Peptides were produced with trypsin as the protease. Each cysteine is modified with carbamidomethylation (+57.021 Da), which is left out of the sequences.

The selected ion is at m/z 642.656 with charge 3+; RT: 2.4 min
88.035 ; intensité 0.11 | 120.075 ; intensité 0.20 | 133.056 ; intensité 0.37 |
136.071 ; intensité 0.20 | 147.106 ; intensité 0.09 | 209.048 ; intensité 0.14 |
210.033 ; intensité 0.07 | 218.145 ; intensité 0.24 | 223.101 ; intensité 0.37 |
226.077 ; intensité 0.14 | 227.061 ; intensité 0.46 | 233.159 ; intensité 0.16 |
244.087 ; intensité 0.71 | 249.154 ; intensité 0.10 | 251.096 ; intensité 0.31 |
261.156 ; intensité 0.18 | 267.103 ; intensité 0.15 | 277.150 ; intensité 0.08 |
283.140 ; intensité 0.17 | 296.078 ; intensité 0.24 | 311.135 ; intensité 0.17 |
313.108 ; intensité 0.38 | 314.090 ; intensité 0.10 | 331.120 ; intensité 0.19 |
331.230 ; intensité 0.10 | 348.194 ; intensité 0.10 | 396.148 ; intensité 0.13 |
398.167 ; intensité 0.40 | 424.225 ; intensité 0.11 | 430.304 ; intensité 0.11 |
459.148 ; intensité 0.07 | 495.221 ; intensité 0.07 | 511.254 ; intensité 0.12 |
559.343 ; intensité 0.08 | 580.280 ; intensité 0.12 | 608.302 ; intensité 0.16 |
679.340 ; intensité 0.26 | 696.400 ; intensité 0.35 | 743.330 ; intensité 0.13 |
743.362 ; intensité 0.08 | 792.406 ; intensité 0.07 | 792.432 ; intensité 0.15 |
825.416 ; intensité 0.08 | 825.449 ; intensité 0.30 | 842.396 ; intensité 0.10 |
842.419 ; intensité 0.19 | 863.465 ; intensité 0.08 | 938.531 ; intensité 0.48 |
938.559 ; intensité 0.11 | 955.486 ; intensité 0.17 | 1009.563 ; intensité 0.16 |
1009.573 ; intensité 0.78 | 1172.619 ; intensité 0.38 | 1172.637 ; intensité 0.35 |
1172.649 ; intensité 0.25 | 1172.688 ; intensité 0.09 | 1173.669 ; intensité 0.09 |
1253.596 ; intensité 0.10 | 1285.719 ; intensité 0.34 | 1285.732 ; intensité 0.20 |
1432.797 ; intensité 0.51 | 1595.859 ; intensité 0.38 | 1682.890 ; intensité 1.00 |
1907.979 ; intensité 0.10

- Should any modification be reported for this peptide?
  No, nothing to report.

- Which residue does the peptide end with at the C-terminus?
  Lysine, i.e. K.

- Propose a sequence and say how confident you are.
  DQSYFLYALEHEVIAK
Conf.: 0.99

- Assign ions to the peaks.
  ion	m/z
b(3)-H2O	313.108
b(3)	331.120
y(3)	331.230
internal-LYA	348.194
internal-YFL	424.225
y(4)	430.304
internal-EHEV	495.221
internal-SYFL	511.254
y(5)	559.343
y(6)	696.400
y(7)	825.449
y(8)	938.531
y(9)	1009.563
y(10)	1172.637
y(11)	1285.719
y(12)	1432.797
y(13)	1595.859
y(14)	1682.890

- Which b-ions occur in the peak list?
  b3.

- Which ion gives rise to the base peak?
  m/z 1682.890 is y(14): the last 14 residues (SYFLYALEHEVIAK), charge 1+.

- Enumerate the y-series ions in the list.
  y3, y4, y5, y6, y7, y8, y9, y10, y11, y12, y13 and y14.